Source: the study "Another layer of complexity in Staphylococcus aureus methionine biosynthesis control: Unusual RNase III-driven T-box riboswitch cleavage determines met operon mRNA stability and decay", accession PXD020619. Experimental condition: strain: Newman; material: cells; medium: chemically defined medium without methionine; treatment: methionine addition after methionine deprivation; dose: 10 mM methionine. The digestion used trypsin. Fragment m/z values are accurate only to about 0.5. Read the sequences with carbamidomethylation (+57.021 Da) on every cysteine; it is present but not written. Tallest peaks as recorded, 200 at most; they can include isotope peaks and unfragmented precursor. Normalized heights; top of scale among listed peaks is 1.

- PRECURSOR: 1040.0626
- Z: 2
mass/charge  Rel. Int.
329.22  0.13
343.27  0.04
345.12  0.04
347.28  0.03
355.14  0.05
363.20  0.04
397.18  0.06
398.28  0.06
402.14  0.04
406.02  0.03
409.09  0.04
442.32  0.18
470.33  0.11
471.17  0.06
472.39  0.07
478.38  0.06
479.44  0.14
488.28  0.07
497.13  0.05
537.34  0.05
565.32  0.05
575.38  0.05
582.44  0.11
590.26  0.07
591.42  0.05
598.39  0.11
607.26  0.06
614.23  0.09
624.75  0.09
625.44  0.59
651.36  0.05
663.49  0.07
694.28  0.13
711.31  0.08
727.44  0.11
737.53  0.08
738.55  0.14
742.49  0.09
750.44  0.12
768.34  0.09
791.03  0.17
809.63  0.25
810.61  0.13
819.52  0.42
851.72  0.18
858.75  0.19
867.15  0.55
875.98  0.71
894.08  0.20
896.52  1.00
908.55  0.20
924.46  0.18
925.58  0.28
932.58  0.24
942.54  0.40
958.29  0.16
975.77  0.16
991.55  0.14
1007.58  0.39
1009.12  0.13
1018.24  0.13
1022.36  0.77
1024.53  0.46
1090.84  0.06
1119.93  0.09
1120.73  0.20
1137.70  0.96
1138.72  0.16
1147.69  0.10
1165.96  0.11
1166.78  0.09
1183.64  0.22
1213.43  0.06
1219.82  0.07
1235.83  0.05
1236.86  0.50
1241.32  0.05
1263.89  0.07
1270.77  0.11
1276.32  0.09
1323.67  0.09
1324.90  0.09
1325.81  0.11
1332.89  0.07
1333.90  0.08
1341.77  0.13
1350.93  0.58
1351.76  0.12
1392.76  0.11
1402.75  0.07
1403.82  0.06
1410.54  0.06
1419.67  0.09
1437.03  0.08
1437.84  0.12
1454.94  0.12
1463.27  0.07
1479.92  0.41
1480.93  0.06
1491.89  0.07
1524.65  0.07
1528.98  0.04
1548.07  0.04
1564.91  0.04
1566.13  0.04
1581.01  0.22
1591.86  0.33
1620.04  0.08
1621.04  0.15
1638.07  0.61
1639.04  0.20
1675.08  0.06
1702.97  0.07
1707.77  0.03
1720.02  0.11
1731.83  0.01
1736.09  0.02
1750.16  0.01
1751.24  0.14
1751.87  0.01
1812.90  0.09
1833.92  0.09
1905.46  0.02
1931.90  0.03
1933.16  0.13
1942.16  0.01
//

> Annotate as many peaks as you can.
896.52 y8, 1137.70 y10, 875.98 y16++, 1638.07 y15, 625.44 y5, 1350.93 y12, 867.15 y16-H2O++, 1236.86 y11, 1024.53 y9, 819.52 y15++, 1479.92 y13, 942.54 b9, 1007.58 y9-NH3, 1591.86 b15, 925.58 b9-NH3, 809.63 y7, 932.58 y17++, 1581.01 y14, 1183.64 b11, 1639.04 y15 isotope, 1120.73 y10-NH3, 442.32 b4, 924.46 b9-H2O, 791.03 y14++, 1138.72 y10 isotope, 1751.24 y16, 738.55 y6, 1341.77 b13, 329.22 b3, 810.61 y7 isotope, 1933.16 b18, 1454.94 b14, 1351.76 y12 isotope, 1437.84 b14-NH3, 1720.02 b16, 1270.77 b12, 582.44 b6-H2O, 470.33 y4-H2O, 1324.90 b13-NH3, 1323.67 b13-H2O, 1833.92 b17, 1620.04 y15-H2O, 1333.90 y12-NH3, 711.31 b7-H2O, 1219.82 y11-NH3, 1332.89 y12-H2O, 488.28 y4, 1702.97 b16-NH3, 1480.93 y13 isotope, 343.27 y3-NH3

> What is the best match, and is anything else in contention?
TNIIGTENVLQSAIHQNVK [confident, 99%]

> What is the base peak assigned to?
mz=896.52; ion=y8; description=the last 8 residues (SAIHQNVK), charge 1+

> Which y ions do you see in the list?
y4, y5, y6, y7, y8, y9, y10, y11, y12, y13, y14, y15, y16 and y17.